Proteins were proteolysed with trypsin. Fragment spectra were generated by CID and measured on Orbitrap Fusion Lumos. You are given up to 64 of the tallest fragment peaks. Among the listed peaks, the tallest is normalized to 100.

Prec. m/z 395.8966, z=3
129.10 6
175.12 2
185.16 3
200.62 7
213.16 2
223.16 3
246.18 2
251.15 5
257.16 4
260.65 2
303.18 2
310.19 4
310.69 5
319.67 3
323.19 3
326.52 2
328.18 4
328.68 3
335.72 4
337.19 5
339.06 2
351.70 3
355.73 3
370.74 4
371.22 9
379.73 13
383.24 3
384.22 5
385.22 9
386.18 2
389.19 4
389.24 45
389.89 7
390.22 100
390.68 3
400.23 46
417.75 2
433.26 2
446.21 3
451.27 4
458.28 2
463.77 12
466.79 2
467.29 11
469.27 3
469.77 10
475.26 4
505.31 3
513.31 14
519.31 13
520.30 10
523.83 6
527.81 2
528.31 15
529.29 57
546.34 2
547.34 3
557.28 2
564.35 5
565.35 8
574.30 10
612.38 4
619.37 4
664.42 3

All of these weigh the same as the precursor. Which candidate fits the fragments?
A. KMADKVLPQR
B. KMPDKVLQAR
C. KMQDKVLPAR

(A)

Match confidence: 0.99
Annotated peaks: 390.22: parent-NH3^3, 529.29: y9^2, 400.23: y3, 513.31: y4, 463.77: y8^2, 574.30: b5, 385.22: b7-NH3^2, 200.62: y3^2, 389.89: parent-H2O^3, 337.19: b6^2, 257.16: y4^2, 328.18: b6-H2O^2, 370.74: y6^2, 612.38: y5, 446.21: b4, 185.16: internal-VL-CO, 328.68: b6-NH3^2, 213.16: internal-VL, 433.26: b8-H2O^2, 303.18: y2, 557.28: b5-NH3, 175.12: y1